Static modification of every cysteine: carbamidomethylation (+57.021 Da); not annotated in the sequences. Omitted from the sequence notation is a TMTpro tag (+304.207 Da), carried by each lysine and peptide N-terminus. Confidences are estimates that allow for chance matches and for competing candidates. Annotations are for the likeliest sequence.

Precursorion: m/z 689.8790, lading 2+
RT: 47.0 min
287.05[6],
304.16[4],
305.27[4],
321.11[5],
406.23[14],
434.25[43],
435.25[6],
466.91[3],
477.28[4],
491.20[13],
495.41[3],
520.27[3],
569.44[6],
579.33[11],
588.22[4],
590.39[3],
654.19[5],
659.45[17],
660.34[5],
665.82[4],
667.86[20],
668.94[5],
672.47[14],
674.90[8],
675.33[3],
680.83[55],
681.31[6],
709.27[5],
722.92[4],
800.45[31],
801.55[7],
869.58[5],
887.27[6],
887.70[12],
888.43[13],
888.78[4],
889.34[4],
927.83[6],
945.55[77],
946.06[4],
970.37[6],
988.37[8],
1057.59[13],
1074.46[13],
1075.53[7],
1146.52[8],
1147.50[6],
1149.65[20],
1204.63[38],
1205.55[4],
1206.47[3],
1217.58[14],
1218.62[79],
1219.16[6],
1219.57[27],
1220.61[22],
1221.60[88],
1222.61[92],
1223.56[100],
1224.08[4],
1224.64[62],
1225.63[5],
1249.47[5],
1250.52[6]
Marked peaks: 287.05: y2-NH3, 304.16: y2, 406.23: a1, 434.25: b1, 435.25: b1 isotope, 491.20: b2, 579.33: y5, 588.22: b3, 659.45: a4, 675.33: y6-NH3, 680.83: parent-H2O++, 800.45: b5, 801.55: b5 isotope, 869.58: b6-H2O, 887.70: b6, 888.43: y8, 945.55: y9, 988.37: b7, 1057.59: b8-H2O, 1204.63: b9, 1205.55: b9 isotope
Assignment: EGPVLSTSER
Certainty: 99%
PTMs: only the fixed ones
Theoretical neutral mass: 1377.7424 Da
Precursor error: +0.7 ppm
Matched intensity: 35%
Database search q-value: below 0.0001

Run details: Biological source: Streptomyces formicae. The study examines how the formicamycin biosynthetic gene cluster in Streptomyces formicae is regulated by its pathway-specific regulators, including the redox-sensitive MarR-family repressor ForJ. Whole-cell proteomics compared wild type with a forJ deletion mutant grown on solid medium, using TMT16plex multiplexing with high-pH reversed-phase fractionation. Conditions of this sample: material: whole-cell biomass; medium: SFM agar; time: 5 days growth. Digestion protease: trypsin. Which instrument and fragmentation? Orbitrap Eclipse and CID. Expect fragment mass errors of up to 0.5 m/z.